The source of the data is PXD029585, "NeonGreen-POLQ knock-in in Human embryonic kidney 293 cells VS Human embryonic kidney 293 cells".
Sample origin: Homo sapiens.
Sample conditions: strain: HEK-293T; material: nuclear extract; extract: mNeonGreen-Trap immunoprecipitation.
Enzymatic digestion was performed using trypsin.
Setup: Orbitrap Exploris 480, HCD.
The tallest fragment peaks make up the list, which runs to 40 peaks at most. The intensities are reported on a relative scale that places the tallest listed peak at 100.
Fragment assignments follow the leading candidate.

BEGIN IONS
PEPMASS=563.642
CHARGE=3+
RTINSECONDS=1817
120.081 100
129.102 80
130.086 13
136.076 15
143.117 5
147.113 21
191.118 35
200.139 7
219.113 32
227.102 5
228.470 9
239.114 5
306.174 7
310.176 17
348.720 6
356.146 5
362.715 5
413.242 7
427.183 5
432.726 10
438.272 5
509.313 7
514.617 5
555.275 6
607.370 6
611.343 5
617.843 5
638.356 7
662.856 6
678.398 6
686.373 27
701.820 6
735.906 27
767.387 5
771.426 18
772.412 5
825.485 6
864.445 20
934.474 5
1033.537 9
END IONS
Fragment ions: 120.081 is imm F; 129.102 is y1-H2O; 130.086 is y1-NH3; 136.076 is imm Y; 147.113 is y1; 191.118 is a2; 200.139 is int AK; 219.113 is b2; 227.102 is int PE; 306.174 is b5++; 310.176 is y2; 356.146 is int PEE; 362.715 is b6++; 413.242 is b7++; 427.183 is int PEEA; 432.726 is y7++; 438.272 is y3; 509.313 is y4; 514.617 is y13+++; 555.275 is int PEEAK; 611.343 is b5; 617.843 is y10++; 638.356 is y5; 686.373 is y11++; 735.906 is y12++; 767.387 is y6; 771.426 is y13++; 864.445 is y7
Best candidate: FAVHRITPEEAKYK (confident, 99%)
Modified residues: none; Monoisotopic mass: 1687.9046 Da; Backbone bonds with an ion: 13 of 13; Source protein: Small ribosomal subunit protein eS4, X isoform (RPS4X, P62701); Precursor neutral mass: 1687.904 Da